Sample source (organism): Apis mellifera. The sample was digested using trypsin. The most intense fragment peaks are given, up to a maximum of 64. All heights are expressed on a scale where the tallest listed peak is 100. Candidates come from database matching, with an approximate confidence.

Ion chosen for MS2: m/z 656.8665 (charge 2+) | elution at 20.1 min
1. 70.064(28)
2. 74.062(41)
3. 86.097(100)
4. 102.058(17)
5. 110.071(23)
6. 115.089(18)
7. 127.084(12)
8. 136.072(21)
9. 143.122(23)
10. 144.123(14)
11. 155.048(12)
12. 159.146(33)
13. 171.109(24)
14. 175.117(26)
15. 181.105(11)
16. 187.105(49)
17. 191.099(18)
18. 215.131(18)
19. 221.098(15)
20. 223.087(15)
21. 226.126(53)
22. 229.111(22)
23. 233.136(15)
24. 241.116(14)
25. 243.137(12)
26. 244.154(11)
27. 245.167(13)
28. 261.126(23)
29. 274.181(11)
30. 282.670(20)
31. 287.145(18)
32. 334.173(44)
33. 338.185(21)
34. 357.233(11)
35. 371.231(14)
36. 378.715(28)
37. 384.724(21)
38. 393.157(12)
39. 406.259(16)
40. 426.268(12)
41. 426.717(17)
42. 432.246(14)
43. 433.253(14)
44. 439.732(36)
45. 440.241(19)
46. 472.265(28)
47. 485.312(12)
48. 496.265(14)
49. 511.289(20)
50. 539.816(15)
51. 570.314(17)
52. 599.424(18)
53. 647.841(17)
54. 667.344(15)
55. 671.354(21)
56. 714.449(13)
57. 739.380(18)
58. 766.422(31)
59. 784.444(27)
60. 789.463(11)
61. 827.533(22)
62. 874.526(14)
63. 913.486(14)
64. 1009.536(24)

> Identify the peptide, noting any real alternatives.
GYIVHTLPQLTA
Chance of being right: 99%

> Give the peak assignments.
- y2, 191.10
- y4, 432.25
- b2, 221.10
- b3, 334.17
- b4, 433.25
- b5, 570.31
- b6, 671.35
- b7, 784.44
- b9, 1009.54
- y5-18, 511.29
- b7-18, 766.42
- b9-18(2+), 496.27
- prec-18(2+), 647.84
- internal VHT, 338.19
- imm P, 70.06
- imm T, 74.06
- imm L/I, 86.10
- imm H, 110.07